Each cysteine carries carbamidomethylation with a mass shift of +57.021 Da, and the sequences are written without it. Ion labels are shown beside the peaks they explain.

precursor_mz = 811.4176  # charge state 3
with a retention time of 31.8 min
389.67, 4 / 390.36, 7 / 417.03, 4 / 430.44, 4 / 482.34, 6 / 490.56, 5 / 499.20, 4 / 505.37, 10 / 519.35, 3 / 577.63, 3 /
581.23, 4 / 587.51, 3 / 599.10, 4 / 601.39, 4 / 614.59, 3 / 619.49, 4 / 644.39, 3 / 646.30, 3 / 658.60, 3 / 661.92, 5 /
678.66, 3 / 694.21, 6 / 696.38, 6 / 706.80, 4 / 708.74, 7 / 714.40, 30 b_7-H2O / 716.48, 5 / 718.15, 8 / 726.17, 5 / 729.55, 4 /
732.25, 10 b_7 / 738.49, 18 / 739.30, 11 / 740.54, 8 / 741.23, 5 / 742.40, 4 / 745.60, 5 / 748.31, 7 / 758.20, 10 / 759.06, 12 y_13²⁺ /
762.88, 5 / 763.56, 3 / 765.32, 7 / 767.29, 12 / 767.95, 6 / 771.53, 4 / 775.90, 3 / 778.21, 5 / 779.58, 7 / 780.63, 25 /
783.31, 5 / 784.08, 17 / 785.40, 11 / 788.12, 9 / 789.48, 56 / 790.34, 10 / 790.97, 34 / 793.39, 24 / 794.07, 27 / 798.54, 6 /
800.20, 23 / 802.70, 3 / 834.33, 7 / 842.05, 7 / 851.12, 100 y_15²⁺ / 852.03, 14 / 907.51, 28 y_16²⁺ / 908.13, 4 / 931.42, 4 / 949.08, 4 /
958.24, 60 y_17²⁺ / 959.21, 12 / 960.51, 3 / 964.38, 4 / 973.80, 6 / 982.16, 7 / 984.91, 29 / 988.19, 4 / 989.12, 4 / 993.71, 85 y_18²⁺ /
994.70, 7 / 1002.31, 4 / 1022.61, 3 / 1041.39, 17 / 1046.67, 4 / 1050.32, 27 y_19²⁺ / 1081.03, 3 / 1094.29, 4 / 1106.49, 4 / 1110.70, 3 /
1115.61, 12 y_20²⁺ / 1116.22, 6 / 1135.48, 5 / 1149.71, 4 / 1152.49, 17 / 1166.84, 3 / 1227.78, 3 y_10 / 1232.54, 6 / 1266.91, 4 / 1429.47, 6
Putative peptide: TTMIATISPTSTHCVNTLNTLR (strong, 90%)
Precursor mass error: +4.5 ppm | Share of listed intensity explained: 34% | Protein match: Kinesin-like protein (Tb11.02.2970, Q385N8) | Protein's organism: Trypanosoma brucei | Precursor neutral mass: 2431.231 Da | Residues the ladder does not order: S8-P9, T10-T12, H13-R22

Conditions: Sampled organism(s): Trypanosoma brucei. Conditions of this sample: material: cell lysate; treatment: affinity pull-down with TbUMSBP2 bait; extract: high-salt eluate, SDS-PAGE gel band, tryptic digest. Protein digestion was performed with trypsin. Recorded with CID fragmentation (instrument: LTQ Orbitrap). Fragment m/z values are accurate only to about 0.5.